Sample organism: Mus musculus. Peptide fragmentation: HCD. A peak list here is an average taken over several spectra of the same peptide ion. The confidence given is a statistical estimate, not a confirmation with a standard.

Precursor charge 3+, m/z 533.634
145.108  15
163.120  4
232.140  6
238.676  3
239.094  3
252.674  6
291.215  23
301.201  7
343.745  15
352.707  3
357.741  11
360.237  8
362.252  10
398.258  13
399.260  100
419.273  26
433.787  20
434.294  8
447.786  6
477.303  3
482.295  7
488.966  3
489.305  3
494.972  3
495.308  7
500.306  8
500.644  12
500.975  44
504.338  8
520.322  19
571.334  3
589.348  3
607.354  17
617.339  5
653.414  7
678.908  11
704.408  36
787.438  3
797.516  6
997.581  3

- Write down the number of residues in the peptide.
  It contains 11 residues.

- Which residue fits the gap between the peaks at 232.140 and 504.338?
  Observed difference: 272.198. Matching residue: lysine (K) with an iTRAQ 4-plex tag. Residue mass: 272.197.

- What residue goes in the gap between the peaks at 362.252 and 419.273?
  Delta = 57.021; match: glycine (G) (residue mass 57.021).

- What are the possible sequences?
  {"(itraq4)-SK(itraq4)PLT(ph)PSTGAK(itraq4)": "near certain"}

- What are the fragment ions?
  291.215	y1
362.252	y2
419.273	y3
520.322	y4
607.354	y5
704.408	y6
352.707	y6^2+
232.140	b1
504.338	b2
252.674	b2^2+
301.201	b3^2+
357.741	b4^2+
589.348	y5-18
787.438	y7-98
997.581	y9-98
797.516	b5-98
399.260	b5-98^2+
447.786	b6-98^2+
500.975	precursor-98^3+
145.108	intact tag

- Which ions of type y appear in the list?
  y1, y2, y3, y4, y5 and y6.

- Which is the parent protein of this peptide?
  Cyclin-dependent kinase 13 (Cdk13, Q69ZA1), residues 584 to 594.

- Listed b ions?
  b1, b2, b3 and b4.

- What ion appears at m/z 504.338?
  The peak at m/z 504.338 is b2: the first 2 residues (SK), charge 1+.